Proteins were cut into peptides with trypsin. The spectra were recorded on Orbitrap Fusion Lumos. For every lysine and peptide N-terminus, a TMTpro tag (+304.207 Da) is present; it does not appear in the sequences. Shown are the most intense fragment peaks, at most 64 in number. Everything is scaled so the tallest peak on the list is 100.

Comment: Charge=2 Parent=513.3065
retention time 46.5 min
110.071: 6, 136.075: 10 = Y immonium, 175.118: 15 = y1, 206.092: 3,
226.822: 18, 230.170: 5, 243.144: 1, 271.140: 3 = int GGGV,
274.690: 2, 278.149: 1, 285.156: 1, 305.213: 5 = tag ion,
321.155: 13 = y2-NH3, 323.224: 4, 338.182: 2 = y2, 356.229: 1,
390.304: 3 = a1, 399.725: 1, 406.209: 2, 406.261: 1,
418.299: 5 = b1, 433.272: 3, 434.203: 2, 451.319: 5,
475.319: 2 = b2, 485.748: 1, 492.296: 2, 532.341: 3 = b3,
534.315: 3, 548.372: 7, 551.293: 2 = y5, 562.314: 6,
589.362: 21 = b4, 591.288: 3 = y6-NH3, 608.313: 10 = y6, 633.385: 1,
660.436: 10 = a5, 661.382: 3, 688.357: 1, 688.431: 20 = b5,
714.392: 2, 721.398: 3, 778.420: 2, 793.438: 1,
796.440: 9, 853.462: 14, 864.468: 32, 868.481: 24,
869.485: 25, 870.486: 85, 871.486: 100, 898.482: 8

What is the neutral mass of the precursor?
Taking the proton mass 1.00728 off the m/z and then multiplying by 2 gives 1024.598 Da.

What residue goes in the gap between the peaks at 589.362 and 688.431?
The difference is 99.069, which corresponds to valine (V), residue mass 99.068.

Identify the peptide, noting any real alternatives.
LGGGVYR - 0.99

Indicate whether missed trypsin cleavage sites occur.
No missed cleavages.

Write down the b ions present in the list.
b1, b2, b3, b4 and b5.